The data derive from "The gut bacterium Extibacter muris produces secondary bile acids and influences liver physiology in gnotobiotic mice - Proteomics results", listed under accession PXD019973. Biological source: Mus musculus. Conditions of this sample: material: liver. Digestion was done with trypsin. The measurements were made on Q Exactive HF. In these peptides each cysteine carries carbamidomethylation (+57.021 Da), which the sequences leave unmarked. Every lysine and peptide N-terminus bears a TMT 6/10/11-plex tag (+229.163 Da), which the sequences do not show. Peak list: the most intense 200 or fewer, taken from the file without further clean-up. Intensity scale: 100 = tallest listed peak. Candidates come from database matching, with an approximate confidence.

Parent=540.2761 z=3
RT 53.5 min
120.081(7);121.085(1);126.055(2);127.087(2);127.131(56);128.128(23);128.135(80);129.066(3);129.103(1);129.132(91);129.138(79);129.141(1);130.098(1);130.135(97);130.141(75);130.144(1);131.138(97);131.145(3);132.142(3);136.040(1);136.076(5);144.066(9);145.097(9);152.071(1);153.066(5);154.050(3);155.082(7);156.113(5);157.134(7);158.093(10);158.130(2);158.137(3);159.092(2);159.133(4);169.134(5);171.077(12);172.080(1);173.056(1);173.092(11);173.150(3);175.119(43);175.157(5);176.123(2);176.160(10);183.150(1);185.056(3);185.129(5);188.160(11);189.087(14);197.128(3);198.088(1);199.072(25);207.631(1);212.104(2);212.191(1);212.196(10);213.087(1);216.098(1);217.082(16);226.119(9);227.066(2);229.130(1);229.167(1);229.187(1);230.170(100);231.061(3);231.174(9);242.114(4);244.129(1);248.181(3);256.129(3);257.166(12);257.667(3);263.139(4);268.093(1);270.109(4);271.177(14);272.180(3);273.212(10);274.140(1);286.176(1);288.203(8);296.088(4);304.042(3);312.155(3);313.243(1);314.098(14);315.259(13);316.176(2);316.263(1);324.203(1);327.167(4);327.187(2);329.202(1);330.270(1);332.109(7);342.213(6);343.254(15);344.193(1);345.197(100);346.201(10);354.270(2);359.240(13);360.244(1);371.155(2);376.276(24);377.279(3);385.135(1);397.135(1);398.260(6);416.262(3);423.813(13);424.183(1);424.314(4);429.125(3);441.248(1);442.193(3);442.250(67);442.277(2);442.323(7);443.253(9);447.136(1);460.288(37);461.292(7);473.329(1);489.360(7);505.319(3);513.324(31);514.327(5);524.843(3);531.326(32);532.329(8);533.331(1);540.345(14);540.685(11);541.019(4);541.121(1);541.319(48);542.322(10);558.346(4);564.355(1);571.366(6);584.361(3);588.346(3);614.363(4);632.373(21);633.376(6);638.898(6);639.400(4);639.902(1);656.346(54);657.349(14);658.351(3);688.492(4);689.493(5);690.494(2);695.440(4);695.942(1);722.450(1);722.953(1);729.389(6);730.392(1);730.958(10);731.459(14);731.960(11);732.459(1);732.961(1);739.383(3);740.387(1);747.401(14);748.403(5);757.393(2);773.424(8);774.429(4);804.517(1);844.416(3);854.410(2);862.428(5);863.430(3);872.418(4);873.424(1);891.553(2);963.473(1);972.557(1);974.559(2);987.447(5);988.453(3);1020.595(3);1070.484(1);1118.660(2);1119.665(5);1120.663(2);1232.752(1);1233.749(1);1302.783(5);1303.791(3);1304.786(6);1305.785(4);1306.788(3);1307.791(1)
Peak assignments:
y1 +R	175.119
y2 +L	288.203
y3 +A	359.240
y4 +T	460.288
y5 +A	531.326
y6 +T	632.373
y7 +D	747.401
y8 +D	862.428
y9 +T	963.473
b1 +D	345.197
b2 +P	442.250
b4 +VD	656.346
b5 +T	757.393
b6 +D	872.418
b7 +D	987.447
y1-NH3	158.093
y2-NH3	271.177
y3-NH3	342.213
y4-H2O	442.277
y6-H2O	614.363
y7-H2O	729.389
y8-H2O	844.416
b5-H2O	739.383
b6-H2O	854.410
b8-H2O	1070.484
a3	513.324
internal TA-CO	145.097
internal TA-H2O	155.082
internal AL-CO	157.134
internal PV-CO	169.134
internal TA	173.092
internal AL	185.129
internal DT-CO	189.087
internal PV	197.128
internal DT-H2O	199.072
internal DT	217.082
internal ATA-H2O	226.119
internal DD	231.061
internal ATA	244.129
internal TAT-H2O	256.129
internal TAT	274.140
internal TAL	286.176
internal PVD	312.155
internal DTD-H2O	314.098
internal DTD	332.109
internal DTDD	447.136
intact tag	230.170
reporter ion	127.131
reporter ion	128.128
reporter ion	128.135
reporter ion	129.132
reporter ion	129.138
reporter ion	129.141
reporter ion	130.135
reporter ion	130.141
reporter ion	130.144
reporter ion	131.138
reporter ion	131.145
reporter ion 13C	132.142
y1 13C	176.123
intact tag 13C	231.174
y2-NH3 13C	272.180
b1 13C	346.201
y3 13C	360.244
b2 13C	443.253
y4 13C	461.292
a3 13C	514.327
y5 13C	532.329
y5 13C2	533.331
y6 13C	633.376
b4 13C	657.349
b4 13C2	658.351
y7-H2O 13C	730.392
b5-H2O 13C	740.387
y7 13C	748.403
y8 13C	863.430
b6 13C	873.424
b7 13C	988.453
ID: DPVDTDDTATALR - 99%
Molecular formula: C64[13C]4H112N17[15N]O27 | Mass error: +1.0 ppm | Share of listed intensity explained: 73% | Protein: Peroxisomal coenzyme A diphosphatase NUDT7 (Nudt7, Q99P30) | Taxon: Mus musculus | Precursor neutral mass: 1617.806 Da